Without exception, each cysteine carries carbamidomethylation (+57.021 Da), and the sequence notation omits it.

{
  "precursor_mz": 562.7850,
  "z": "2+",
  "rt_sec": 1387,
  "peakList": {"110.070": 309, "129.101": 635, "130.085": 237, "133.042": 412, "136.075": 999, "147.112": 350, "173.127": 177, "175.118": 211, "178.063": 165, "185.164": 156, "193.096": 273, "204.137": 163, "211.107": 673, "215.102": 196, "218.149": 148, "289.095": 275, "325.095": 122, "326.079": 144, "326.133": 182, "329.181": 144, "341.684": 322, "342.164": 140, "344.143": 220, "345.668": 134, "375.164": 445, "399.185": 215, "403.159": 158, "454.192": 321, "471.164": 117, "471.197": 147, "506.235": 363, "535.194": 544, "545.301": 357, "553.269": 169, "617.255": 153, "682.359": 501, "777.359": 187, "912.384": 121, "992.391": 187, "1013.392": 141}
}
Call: VDEVHAIADR, 99%
Elemental formula: C47H77N15O17 | Theoretical neutral mass: 1123.5622 Da | Matched intensity: 21% | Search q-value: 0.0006 | Species: Flavobacterium johnsoniae | Neutral mass: 1123.555 Da | Order not fixed by the main ion series: V1-D2, A6-D9
Labelled peaks: 682.359 -> y6, 545.301 -> y5, 341.684 -> y6²⁺, 110.070 -> imm. H, 344.143 -> b3, 175.118 -> y1, 215.102 -> b2, 326.133 -> b3-H2O

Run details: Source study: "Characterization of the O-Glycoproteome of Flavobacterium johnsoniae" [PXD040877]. The sample was sourced from Flavobacterium johnsoniae UW101. Protein digestion was performed with trypsin. The instrument used was Orbitrap Fusion Lumos.